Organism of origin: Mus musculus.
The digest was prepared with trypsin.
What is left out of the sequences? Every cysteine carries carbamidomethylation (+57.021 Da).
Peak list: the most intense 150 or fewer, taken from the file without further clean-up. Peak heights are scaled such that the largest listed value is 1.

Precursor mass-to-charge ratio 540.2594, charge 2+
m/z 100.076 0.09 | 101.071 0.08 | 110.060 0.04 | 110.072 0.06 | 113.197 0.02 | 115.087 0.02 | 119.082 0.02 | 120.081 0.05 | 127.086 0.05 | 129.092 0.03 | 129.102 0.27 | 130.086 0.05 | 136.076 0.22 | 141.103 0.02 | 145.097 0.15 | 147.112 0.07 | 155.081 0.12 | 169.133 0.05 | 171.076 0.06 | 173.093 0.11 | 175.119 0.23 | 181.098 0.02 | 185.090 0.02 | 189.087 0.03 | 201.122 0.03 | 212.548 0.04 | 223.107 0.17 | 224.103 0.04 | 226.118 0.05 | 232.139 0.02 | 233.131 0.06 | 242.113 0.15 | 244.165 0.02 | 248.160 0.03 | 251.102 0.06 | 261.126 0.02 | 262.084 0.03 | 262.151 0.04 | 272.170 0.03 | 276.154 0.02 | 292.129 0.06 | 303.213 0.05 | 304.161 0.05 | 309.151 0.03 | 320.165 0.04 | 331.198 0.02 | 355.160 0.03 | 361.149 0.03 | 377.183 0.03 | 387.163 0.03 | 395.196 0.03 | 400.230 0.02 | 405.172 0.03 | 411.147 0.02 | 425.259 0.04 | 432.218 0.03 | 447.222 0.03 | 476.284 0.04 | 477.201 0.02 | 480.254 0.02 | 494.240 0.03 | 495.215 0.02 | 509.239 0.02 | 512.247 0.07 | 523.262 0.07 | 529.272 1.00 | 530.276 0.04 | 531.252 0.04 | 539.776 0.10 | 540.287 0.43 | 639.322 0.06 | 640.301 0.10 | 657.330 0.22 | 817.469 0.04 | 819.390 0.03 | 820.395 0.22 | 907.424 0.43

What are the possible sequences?
ATSYQPQER
Estimated confidence: near certain

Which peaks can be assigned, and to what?
y1 (175.119), y2 (304.161), y3 (432.218), y4 (529.272), y5 (657.330), y6 (820.395), y7 (907.424), b2 (173.093), y4-NH3 (512.247), y5-H2O (639.322), y5-NH3 (640.301), y5-H2O 2+ (320.165), b2-H2O (155.081), b3-H2O (242.113), b4-H2O (405.172), a2 (145.097), parent-H2O 2+ (531.252), internal TS-H2O (171.076), internal TS (189.087), internal SY-CO (223.107), internal QP (226.118), internal SY (251.102), internal YQ (292.129), internal PQE (355.160), imm. Q (101.071), imm. Y (136.076), y4 isotope (530.276)

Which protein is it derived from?
Transmembrane protein 179B (Tmem179b, Q9CY24), residues 191 to 199.

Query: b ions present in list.
b2.

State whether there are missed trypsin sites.
None present.